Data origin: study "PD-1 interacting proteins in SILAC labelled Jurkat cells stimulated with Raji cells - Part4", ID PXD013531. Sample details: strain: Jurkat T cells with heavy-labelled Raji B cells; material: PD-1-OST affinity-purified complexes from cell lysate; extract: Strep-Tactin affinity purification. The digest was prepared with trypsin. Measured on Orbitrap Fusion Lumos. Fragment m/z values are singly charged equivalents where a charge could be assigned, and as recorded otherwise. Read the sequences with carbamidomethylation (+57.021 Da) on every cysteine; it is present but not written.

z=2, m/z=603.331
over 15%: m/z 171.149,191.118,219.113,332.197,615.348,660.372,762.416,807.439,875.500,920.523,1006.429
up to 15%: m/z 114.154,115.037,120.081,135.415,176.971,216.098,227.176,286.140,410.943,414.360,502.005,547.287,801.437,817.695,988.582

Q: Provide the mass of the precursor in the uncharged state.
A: 1204.647 Da, from (m/z − 1.00728) × 2.

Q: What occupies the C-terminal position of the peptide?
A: Arginine, i.e. R.

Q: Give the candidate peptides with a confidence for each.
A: GDLLFLTNFR(+10.01)
Confidence: near certain

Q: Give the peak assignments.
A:
120.081 imm. F
216.098 internal TN
227.176 internal LL
286.140 b3
332.197 y2
547.287 y4
660.372 y5
807.439 y6
920.523 y7

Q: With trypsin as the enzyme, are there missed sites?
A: None.

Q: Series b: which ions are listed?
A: b3.

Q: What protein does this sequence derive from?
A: Signal peptidase complex catalytic subunit SEC11C (SEC11C, Q9BY50), residues 76 to 85.

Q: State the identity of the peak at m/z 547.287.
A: m/z 547.287 is due to y4, that is, the last 4 residues (TNFR), charge 1+.